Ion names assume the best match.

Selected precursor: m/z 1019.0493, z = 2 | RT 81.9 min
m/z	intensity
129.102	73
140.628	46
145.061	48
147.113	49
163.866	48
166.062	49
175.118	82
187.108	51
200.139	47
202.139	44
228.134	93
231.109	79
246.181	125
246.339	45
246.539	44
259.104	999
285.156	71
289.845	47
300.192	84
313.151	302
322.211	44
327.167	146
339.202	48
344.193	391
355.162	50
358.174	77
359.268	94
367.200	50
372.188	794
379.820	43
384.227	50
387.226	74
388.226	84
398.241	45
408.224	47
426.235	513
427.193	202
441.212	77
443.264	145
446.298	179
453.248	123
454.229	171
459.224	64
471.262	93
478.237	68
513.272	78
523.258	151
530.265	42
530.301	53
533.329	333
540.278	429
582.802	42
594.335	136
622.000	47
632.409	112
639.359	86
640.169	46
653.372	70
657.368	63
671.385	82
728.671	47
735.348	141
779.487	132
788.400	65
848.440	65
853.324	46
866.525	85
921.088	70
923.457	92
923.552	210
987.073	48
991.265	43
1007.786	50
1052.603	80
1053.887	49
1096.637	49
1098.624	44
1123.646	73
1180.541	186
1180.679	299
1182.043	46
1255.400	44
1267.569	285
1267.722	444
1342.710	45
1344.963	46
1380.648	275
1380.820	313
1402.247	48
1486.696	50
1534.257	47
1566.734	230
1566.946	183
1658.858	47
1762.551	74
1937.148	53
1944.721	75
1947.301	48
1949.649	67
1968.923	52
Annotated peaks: 147.113 (y(1) +K); 246.181 (y(2) +V); 359.268 (y(3) +L); 446.298 (y(4) +S); 533.329 (y(5) +S); 145.061 (b(2) +SG); 259.104 (b(3) +N); 372.188 (b(4) +L); 471.262 (b(5) +V); 129.102 (y(1)-H2O); 355.162 (b(4)-NH3); 453.248 (b(5)-H2O); 454.229 (b(5)-NH3); 540.278 (b(6)-H2O); 231.109 (a(3)); 344.193 (a(4)); 443.264 (a(5)); 285.156 (int. GNL); 300.192 (int. LVS); 384.227 (int. GNLV); 387.226 (int. SVLS)
Shortlist:
* SGNLVSVLSGAEGSFVSSLVK	99%
PTMs: none | Matched intensity: 36% | Cleavages seen: 9 of 20 | Organism: Homo sapiens

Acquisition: Sample: Homo sapiens. The sample: clinical group: histologically normal; time: adult; material: pancreas; extract: SDS-PAGE gel protein fractionation; method: gel fractionation, LTQ Orbitrap Elite; fraction: 22. Fragmentation: HCD.